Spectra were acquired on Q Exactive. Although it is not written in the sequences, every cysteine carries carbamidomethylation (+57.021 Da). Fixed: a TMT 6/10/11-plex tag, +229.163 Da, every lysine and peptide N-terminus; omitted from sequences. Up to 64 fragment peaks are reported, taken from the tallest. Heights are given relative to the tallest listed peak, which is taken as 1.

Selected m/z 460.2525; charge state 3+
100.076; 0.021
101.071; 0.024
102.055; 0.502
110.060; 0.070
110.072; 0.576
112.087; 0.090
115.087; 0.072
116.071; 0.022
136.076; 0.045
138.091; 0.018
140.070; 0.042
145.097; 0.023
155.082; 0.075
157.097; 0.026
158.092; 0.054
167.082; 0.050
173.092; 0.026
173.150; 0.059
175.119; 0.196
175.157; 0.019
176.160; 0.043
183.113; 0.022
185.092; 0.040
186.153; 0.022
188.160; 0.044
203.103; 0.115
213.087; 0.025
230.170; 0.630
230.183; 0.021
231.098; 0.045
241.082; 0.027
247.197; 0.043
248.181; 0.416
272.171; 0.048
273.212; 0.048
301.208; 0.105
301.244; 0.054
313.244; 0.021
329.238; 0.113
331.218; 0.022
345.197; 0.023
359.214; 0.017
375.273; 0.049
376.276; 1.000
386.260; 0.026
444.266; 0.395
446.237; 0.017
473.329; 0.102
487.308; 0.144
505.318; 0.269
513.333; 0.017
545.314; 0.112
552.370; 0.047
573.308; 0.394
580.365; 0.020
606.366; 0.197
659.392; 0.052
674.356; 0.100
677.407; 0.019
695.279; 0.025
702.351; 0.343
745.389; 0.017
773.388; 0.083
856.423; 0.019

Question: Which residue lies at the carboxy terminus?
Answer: It is lysine (K).

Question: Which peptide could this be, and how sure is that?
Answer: VDEEATEK (99%)

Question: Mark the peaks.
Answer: {"imm. E": 102.055, "AT-CO internal": 145.097, "AT-H2O internal": 155.082, "AT internal": 173.092, "TE-CO internal": 203.103, "TE-H2O internal": 213.087, "whole tag": 230.170, "TE internal": 231.098, "a1": 301.244, "b1": 329.238, "y1": 376.276, "b2": 444.266, "y2-H2O": 487.308, "y2": 505.318, "a3": 545.314, "b3": 573.308, "y3": 606.366, "y4-H2O": 659.392, "a4": 674.356, "y4": 677.407, "b4": 702.351, "a5": 745.389, "b5": 773.388, "b6-H2O": 856.423}

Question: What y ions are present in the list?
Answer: y1, y2, y3 and y4.

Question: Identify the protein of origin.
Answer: Tyrosine-protein kinase BAZ1B (BAZ1B, Q9UIG0), residues 143 to 150.

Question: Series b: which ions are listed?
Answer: b1, b2, b3, b4 and b5.

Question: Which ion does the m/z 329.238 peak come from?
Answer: The ion observed at m/z 329.238 is b1. It represents the first residue (V), charge 1+.